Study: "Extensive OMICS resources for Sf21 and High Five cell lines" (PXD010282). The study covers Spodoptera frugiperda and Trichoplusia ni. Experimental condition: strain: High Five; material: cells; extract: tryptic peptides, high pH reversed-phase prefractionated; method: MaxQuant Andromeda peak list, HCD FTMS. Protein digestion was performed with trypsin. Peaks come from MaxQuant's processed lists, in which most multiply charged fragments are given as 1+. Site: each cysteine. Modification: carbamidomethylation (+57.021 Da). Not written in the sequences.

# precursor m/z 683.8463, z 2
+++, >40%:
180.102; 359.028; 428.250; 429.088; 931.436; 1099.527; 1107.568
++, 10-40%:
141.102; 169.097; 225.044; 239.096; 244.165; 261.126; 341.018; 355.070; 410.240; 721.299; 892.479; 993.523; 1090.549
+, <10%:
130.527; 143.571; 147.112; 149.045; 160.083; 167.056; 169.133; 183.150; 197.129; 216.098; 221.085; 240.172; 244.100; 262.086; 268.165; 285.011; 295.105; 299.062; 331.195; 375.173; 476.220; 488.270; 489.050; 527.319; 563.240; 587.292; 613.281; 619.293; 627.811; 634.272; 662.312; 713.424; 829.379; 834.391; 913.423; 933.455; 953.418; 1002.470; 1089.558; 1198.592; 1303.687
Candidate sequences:
1) APVPAPISAEDGDK (confidence 99%)
Modifications: none | Chemical formula: C59H95N15O22 | Calculated monoisotopic mass: 1365.6776 Da | Matched intensity: 33% | Source protein: Protein FAM114A2 (LOC113506397, A0A7E5WXM5) | Measured neutral mass: 1365.678 Da | Residues the ladder does not order: A1-P2, A9-D13
Peak annotations: 141.10 a2; 147.11 y1; 169.10 b2; 240.17 a3; 268.17 b3; 613.28 PISAED internal; 634.27 y6; 721.30 y7; 834.39 y8; 913.42 y9-H2O; 931.44 y9; 1002.47 y10; 1099.53 y11; 1198.59 y12